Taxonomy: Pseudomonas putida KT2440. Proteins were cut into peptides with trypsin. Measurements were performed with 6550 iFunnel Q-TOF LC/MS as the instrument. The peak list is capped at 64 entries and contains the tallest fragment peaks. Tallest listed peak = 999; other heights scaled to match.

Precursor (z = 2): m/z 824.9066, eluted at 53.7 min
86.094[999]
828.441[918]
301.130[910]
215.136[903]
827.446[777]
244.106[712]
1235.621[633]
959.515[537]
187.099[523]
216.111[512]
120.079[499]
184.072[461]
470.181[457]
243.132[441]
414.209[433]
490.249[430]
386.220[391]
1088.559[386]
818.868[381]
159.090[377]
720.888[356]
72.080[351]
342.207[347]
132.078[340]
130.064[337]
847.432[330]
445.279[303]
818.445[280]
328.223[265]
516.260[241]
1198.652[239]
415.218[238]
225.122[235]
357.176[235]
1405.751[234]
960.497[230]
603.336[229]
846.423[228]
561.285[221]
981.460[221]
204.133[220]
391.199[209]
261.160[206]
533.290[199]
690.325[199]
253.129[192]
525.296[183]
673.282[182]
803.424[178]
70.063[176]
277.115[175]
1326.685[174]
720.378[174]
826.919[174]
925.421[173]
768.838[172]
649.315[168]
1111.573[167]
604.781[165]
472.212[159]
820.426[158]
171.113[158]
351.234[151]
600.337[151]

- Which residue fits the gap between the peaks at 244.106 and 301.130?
  Gap 57.024: glycine (G), residue mass 57.021.

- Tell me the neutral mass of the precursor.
  (m/z − 1.00728) × 2 = 1647.799 Da.

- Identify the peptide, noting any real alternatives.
  GWGLFEIQDIDLDK
Confidence: 0.99

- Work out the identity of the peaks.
  86.09 = Imm-L/I | 120.08 = Imm-F | 159.09 = Imm-W | 216.11 = a2 | 244.11 = b2 | 301.13 = b3 | 357.18 = int IQD | 386.22 = a4 | 414.21 = b4 | 490.25 = y4 | 533.29 = a5 | 561.29 = b5 | 603.34 = y5 | 690.33 = b6 | 803.42 = b7 | 846.42 = y7 | 959.52 = y8 | 1088.56 = y9 | 1235.62 = y10

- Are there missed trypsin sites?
  The peptide contains none.